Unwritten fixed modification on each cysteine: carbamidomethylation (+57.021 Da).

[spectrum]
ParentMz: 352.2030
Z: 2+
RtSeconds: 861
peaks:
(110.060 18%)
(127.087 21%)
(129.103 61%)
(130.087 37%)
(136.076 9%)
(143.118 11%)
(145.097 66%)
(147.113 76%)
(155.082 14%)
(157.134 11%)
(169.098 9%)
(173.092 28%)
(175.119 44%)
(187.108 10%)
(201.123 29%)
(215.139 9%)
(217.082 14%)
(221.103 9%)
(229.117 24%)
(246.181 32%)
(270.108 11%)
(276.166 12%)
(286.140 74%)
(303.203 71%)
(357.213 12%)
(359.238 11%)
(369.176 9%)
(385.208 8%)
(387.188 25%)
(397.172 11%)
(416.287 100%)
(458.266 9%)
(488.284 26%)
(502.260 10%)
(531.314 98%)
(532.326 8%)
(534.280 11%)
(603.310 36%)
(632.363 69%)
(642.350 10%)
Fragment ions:
y1 147.113
y2 246.181
y3 303.203
y4 416.287
y5 531.314
y6 632.363
b2 173.092
y1-H2O 129.103
y1-NH3 130.087
b2-H2O 155.082
b3-H2O 270.108
a2 145.097
internal DL-CO 201.123
internal TD 217.082
internal DL 229.117
internal DLG 286.140
internal DLGV 385.208
internal TDLG 387.188
Candidates, best first: {"ATDLGVK": "99%"}
Modifications: none | Observed mass: 702.391 Da | Stretches of unproven order: none

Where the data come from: The sample comes from Moorella thermoacetica ATCC 39073. Sample details: strain: ATCC 39073. Enzyme used for proteolysis: trypsin. Fragmentation by HCD; spectra measured on Orbitrap Fusion Lumos.